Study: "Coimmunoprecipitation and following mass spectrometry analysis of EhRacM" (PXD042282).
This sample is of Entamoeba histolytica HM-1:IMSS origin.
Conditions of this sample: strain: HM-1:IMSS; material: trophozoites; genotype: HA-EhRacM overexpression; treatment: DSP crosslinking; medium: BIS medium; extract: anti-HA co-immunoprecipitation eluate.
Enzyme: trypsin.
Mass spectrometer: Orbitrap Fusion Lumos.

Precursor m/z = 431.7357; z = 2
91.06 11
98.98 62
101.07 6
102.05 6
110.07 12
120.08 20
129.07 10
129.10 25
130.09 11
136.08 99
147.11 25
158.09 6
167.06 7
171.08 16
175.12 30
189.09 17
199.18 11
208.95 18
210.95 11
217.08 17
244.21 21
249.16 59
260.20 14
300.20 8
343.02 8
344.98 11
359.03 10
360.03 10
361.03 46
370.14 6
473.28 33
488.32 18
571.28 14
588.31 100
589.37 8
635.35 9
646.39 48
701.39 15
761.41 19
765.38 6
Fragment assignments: 175.12: y1, 488.32: y4, 589.37: y5, 646.39: y6, 761.41: y7, 217.08: b2, 158.09: y1-NH3, 189.09: a2
Best match: TDGTSLIR [0.99]
Chemical formula: C35H63N11O14
Intensity explained: 18%
Cleavages seen: 5 of 7
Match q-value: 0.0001
Source protein: Chorein, putative (EHI_067970, C4LTZ3)
Location: 3291-3298
Precursor neutral mass: 861.457 Da